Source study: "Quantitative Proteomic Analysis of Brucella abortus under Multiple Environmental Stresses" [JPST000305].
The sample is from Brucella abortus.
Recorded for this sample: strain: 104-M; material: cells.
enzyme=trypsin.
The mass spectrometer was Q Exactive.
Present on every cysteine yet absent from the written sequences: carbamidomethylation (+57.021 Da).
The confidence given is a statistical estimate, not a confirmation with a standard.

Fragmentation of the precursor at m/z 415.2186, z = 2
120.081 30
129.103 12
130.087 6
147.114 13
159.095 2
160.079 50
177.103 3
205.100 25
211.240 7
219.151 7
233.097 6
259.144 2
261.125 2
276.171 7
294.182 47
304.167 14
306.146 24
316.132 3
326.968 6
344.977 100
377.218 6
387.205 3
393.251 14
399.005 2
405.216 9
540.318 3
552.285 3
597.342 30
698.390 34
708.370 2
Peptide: MTGFVFK
How sure: near certain, 99%
Modifications: none
Calculated monoisotopic mass: 828.4204 Da
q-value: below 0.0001
Protein: Peptide chain release factor 3 (prfC, Q576Q3)
Protein positions: 286-292
Measured neutral mass: 828.423 Da
Order not fixed by the main ion series: none
Identified fragments:
y1 147.114
y2 294.182
y3 393.251
y4 540.318
y5 597.342
y6 698.390
b2 233.097
y1-H2O 129.103
y1-NH3 130.087
y2-H2O 276.171
a2 205.100
GFV internal 304.167
TGF internal 306.146
TGFV internal 405.216
immonium F 120.081